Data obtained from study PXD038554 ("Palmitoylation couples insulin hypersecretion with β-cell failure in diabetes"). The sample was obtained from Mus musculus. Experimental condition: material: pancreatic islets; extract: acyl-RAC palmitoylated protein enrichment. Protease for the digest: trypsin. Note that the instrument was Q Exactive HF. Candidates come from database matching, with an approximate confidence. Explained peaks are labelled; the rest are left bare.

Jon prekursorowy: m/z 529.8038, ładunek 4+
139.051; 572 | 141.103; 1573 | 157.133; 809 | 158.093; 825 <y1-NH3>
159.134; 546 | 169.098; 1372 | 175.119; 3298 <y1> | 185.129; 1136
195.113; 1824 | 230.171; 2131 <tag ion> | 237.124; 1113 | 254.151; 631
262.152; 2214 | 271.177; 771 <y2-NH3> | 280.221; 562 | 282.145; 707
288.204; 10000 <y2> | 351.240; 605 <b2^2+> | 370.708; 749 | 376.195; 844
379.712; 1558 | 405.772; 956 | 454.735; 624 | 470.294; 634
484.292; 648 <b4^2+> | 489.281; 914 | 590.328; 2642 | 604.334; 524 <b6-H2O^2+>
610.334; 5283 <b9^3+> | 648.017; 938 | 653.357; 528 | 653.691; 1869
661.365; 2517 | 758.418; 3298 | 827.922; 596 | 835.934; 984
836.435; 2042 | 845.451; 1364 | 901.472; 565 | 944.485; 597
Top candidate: (tmt)-K(tmt)NHEEEMK(tmt)DLR
Assignment confidence: probable, 90%
Alternatives: -
Precursor error: +6.9 ppm
Explained intensity: 39%
Bonds covered: 4 of 10
Observed mass: 2115.186 Da